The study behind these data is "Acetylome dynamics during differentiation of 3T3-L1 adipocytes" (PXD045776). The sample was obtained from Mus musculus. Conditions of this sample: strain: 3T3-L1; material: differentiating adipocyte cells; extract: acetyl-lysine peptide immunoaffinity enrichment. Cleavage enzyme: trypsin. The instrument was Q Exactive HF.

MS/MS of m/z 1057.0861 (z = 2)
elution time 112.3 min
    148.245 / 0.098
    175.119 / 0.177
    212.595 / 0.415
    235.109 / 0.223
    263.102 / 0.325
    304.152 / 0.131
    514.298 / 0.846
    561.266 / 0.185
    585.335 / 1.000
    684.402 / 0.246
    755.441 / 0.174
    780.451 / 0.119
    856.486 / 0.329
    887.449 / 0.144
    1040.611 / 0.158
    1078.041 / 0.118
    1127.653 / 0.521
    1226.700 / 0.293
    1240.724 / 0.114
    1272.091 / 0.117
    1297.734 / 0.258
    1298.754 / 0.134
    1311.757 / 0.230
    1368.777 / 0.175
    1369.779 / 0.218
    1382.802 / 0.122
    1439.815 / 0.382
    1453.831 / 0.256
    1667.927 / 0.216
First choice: DFLAGGIAAAVSK[Propionyl]TAVAPIER (0.90)
Modified residues: propionylation on K13
Calculated monoisotopic mass: 2112.1579 Da
Precursor error: -0.1 ppm
Bonds covered: 14 of 20
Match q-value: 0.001
Protein match: ADP/ATP translocase 1 (Slc25a4, P48962)
Protein positions: 11-31
Taxon: Mus musculus
Neutral mass: 2112.158 Da
Order not shown by the fragments: D1-F2, L3-G6, P18-E20
Peaks accounted for: y1 (175.119), a2 (235.109), b2 (263.102), y4 (514.298), b6 (561.266), y5 (585.335), y6 (684.402), y7 (755.441), y8 (856.486), b10 (887.449), y9 (1040.611), y10 (1127.653), y11 (1226.700), y12 (1297.734), y13 (1368.777), y13 iso1 (1369.779), y14 (1439.815)